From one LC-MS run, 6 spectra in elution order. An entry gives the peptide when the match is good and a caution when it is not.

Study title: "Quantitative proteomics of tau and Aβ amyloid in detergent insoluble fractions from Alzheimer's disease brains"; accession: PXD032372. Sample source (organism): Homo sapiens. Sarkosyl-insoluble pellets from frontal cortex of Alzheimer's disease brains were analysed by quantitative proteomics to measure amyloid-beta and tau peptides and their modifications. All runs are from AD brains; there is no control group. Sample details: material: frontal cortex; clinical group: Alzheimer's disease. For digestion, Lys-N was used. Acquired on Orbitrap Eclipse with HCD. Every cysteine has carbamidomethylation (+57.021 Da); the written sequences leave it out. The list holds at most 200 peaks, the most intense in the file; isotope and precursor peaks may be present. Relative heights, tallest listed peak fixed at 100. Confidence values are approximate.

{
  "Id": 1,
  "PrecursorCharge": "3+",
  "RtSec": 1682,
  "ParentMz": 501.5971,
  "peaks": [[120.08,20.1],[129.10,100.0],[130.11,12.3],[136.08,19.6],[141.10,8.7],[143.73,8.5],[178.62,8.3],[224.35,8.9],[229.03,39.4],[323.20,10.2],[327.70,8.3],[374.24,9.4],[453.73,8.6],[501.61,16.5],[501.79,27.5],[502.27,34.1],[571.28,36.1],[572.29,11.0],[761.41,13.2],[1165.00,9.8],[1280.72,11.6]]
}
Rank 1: unassigned

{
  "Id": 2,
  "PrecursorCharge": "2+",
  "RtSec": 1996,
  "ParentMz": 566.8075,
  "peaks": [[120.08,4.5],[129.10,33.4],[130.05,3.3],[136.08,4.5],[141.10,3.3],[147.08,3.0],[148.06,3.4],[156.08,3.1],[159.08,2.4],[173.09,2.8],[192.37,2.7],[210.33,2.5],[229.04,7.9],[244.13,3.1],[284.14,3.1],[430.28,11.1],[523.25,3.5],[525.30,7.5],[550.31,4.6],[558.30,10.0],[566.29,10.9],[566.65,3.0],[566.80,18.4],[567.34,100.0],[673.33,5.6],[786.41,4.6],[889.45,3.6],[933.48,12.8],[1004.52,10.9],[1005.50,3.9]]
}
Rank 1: KAFLDARNPT (99%)
Calculated monoisotopic mass: 1131.6037 Da; Error: -2.8 ppm; Intensity explained: 16%; Protein: Rho guanine nucleotide exchange factor TIAM2 (TIAM2, Q8IVF5); Protein positions: 1225-1234; Organism: Homo sapiens
Labelled peaks: 120.08 [F immonium], 558.30 [y5], 673.33 [y6], 786.41 [y7], 933.48 [y8], 1004.52 [y9]

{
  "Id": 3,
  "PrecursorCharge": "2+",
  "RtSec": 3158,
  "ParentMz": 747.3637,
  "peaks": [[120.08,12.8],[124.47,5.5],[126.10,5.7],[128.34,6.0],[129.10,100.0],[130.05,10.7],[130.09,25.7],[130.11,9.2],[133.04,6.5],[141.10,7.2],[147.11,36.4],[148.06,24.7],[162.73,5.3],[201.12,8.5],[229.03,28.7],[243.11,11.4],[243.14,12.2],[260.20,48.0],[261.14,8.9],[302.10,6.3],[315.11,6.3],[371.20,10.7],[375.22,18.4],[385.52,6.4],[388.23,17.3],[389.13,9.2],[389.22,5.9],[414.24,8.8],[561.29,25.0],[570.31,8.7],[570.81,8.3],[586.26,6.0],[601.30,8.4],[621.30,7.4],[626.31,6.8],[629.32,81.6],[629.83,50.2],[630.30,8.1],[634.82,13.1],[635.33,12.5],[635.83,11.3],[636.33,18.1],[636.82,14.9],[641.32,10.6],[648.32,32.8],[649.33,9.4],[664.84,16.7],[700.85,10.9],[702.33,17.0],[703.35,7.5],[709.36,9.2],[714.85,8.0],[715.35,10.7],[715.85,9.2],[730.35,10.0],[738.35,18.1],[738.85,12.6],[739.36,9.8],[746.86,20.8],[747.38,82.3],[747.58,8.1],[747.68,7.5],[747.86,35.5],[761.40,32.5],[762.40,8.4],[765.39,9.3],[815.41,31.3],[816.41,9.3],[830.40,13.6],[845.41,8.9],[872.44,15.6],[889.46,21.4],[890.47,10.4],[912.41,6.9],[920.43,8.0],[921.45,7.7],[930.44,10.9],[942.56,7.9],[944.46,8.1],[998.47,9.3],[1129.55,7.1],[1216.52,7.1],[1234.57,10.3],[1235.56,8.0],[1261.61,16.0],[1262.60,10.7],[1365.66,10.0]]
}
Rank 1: no confident match

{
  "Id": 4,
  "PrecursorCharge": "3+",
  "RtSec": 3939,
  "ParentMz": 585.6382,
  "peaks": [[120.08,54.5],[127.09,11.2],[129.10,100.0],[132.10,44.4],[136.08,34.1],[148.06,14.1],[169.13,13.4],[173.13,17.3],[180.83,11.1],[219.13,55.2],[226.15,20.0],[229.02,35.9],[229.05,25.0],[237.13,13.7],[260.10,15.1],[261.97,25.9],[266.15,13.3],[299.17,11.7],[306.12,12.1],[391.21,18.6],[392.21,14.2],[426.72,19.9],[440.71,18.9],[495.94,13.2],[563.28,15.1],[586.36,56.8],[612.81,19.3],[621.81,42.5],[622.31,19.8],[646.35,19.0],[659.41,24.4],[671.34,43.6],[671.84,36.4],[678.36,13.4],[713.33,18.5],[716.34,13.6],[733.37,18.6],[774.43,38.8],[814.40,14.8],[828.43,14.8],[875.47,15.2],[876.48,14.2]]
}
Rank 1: unidentified

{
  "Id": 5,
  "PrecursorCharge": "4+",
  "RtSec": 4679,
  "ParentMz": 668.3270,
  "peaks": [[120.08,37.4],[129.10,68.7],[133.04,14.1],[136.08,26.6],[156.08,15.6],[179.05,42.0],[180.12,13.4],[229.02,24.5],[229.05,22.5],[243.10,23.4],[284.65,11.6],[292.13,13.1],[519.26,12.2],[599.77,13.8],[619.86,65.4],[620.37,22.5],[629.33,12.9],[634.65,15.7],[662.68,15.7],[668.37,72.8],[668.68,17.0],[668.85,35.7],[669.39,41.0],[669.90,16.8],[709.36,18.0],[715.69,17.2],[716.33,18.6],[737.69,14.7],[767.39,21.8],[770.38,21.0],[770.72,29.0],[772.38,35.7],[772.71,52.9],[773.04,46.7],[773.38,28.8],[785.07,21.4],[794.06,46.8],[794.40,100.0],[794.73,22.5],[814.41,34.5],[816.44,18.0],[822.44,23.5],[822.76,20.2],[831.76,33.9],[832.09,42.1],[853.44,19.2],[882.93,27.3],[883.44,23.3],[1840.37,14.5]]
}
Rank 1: unidentified

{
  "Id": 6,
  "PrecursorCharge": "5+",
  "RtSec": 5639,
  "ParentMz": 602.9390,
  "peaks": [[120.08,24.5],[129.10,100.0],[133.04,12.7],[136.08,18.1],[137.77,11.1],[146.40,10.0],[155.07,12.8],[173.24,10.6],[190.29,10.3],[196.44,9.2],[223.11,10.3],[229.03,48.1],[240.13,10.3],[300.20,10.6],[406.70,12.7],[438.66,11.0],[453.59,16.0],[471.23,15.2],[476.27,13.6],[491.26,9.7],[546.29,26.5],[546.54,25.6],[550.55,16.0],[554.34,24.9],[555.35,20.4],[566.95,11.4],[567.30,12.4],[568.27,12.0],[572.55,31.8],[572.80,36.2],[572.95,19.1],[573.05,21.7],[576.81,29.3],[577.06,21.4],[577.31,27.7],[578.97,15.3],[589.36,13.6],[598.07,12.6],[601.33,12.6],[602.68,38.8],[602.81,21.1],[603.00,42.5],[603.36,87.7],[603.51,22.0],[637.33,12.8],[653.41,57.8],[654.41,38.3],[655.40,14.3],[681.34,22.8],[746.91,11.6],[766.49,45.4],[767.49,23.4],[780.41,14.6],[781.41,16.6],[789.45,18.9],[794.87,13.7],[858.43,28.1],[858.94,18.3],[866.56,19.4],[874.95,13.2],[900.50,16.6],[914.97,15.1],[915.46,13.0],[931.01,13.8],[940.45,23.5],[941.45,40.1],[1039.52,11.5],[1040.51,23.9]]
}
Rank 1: no confident match